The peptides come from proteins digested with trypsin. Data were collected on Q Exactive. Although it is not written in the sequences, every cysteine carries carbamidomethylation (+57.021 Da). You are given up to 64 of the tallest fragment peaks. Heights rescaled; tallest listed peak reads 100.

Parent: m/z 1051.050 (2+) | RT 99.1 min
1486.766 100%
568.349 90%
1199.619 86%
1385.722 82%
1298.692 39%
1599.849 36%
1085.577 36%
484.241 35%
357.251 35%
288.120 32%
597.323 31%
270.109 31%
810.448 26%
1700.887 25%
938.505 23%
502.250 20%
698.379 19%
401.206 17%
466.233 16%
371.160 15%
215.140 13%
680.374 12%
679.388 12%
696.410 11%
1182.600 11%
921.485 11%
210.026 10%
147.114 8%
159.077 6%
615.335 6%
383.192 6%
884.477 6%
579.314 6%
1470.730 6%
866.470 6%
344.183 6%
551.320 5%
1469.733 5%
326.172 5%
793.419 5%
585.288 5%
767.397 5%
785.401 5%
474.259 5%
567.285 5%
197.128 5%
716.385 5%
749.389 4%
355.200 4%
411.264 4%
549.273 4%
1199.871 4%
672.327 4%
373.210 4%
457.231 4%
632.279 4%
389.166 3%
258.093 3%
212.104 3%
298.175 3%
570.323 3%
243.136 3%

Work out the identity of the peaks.
y13 at 1486.766 | y5 at 568.349 | y10 at 1199.619 | y12 at 1385.722 | y11 at 1298.692 | y14 at 1599.849 | y9 at 1085.577 | b5-H2O at 484.241 | y3 at 357.251 | b3 at 288.120 | b6-H2O at 597.323 | b3-H2O at 270.109 | y7 at 810.448 | y15 at 1700.887 | y8 at 938.505 | b5 at 502.250 | b7-H2O at 698.379 | b4 at 401.206 | LT internal at 215.140 | y6 at 696.410 | y10-NH3 at 1182.600 | y8-NH3 at 921.485 | y1 at 147.114 | b2 at 159.077 | b6 at 615.335 | b4-H2O at 383.192 | b9-H2O at 884.477 | y13-NH3 iso1 at 1470.730 | TEL internal at 344.183 | y5-NH3 at 551.320 | y13-NH3 at 1469.733 | TEL-H2O internal at 326.172 | y7-NH3 at 793.419 | b8-H2O at 785.401 | a5 at 474.259 | LT-H2O internal at 197.128 | b7 at 716.385 | a4 at 373.210 | PN internal at 212.104 | EL internal at 243.136

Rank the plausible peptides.
GTELTLTSVNFQNQPNPIK
Reliability: firm

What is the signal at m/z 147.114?
Identity of m/z 147.114: y1 - the last residue (K), charge 1+.